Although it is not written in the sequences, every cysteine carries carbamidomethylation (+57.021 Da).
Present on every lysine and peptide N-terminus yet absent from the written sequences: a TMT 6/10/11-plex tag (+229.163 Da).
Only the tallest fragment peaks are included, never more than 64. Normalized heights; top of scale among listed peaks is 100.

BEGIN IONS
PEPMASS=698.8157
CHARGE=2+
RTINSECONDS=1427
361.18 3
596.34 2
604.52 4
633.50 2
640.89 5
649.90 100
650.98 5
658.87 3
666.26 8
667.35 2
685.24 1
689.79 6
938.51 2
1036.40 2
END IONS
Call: HCS[Phospho]QVDSVR [high]
Calculated monoisotopic mass: 1395.6169 Da | Intensity explained: 86% | Cleavages seen: 1 of 8 | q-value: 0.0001 | Protein: Src substrate cortactin (Cttn, Q60598) | Residues the ladder does not order: H1-D6, S7-R9
Peak annotations:
parent-H3PO4^2+	649.90
a3	666.26
parent-H2O^2+	689.79
y3	361.18
b6	1036.40
b3-H3PO4	596.34
b6-H3PO4	938.51
y6-H2O	685.24

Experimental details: The biological material was derived from Mus musculus. Experimental condition: material: striatum; treatment: L-DOPA; extract: phosphopeptide enrichment (Fe-NTA). The digestion used trypsin. Spectra were acquired by CID fragmentation; the instrument was Orbitrap Fusion. Fragment tolerance: 0.5 m/z.